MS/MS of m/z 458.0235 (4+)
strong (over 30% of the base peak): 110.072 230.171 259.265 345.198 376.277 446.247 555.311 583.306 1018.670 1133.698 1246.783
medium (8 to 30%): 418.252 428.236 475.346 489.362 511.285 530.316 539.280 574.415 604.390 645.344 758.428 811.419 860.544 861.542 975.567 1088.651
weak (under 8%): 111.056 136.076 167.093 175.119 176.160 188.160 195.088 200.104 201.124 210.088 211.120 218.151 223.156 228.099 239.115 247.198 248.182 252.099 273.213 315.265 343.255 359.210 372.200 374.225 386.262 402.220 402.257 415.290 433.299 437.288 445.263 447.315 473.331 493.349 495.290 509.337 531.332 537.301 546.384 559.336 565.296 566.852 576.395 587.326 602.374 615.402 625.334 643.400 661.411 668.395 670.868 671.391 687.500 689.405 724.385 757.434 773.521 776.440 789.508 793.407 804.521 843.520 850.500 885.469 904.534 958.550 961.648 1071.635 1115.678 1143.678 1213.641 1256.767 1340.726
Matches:
1. (tmt)-DTHIDGK(tmt)DIK(tmt) (confidence 99%)
Modified residues: a TMT 6/10/11-plex tag on the N-terminus, a TMT 6/10/11-plex tag on K7 and a TMT 6/10/11-plex tag on K10 | Theoretical neutral mass: 1828.0663 Da | Precursor mass error: -0.8 ppm | Bonds covered: 9 of 9 | From protein: Protein YloV (yloV, O34751) | Taxon: Bacillus subtilis | Measured neutral mass: 1828.065 Da
Peak annotations:
immonium H: 110.072
int(TH-CO): 211.120
cleaved tag: 230.171
int(TH): 239.115
b_1: 345.198
y_1: 376.277
int(GK(tmt)): 415.290
a_2: 418.252
b_2-H2O: 428.236
b_2: 446.247
y_2: 489.362
int(DGK(tmt)): 530.316
a_3: 555.311
b_3-H2O: 565.296
b_3: 583.306
y_3: 604.390
int(IDGK(tmt)): 643.400
int(DGK(tmt)D): 645.344
b_8^2+: 670.868
b_5-H2O: 793.407
b_5: 811.419
y_4: 961.648
y_5: 1018.670
y_6-H2O: 1115.678
y_6: 1133.698
y_7: 1246.783
b_8: 1340.726

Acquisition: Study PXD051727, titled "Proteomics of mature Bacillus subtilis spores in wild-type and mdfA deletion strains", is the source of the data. Biological source: Bacillus subtilis PY79. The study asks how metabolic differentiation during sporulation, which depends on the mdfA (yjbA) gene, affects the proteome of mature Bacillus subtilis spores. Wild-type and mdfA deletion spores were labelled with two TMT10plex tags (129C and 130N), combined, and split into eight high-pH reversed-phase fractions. The peptides result from digestion with trypsin. Acquisition was done on Orbitrap Fusion.